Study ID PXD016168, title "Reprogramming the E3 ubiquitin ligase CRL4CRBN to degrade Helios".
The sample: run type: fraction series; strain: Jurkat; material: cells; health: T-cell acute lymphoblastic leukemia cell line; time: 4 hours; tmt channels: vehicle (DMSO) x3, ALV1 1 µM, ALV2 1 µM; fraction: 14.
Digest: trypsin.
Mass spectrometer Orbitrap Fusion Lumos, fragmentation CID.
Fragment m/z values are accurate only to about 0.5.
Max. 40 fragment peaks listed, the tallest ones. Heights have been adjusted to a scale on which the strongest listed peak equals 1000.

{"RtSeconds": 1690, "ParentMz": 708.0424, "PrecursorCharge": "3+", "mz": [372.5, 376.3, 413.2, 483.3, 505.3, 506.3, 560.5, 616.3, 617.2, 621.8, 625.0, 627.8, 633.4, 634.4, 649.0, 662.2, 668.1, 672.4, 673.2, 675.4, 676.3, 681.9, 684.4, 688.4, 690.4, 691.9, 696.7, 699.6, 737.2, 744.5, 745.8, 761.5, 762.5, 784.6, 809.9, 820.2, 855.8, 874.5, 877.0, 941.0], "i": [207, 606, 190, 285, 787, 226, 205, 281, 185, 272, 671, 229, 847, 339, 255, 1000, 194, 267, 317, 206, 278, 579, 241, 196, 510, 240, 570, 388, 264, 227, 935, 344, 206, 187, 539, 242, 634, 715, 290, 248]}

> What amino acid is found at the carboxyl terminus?
Residue: lysine (K).

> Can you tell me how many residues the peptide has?
15 residues.

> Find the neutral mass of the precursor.
It is 2121.105 Da, since (m/z − 1.00728) × 3 gives that value.

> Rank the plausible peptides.
1) LEQNQQHLQELQQEK[TMT6plex] - almost certain

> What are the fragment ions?
376.3 is y1, 505.3 is y2, 506.3 is y2+i, 560.5 is b9^2, 625.0 is b10^2, 633.4 is y3, 634.4 is y3+i, 672.4 is b11-H2O^2, 691.9 is y9^2, 745.8 is b12^2, 761.5 is y4, 762.5 is y4+i, 809.9 is b13^2, 874.5 is y5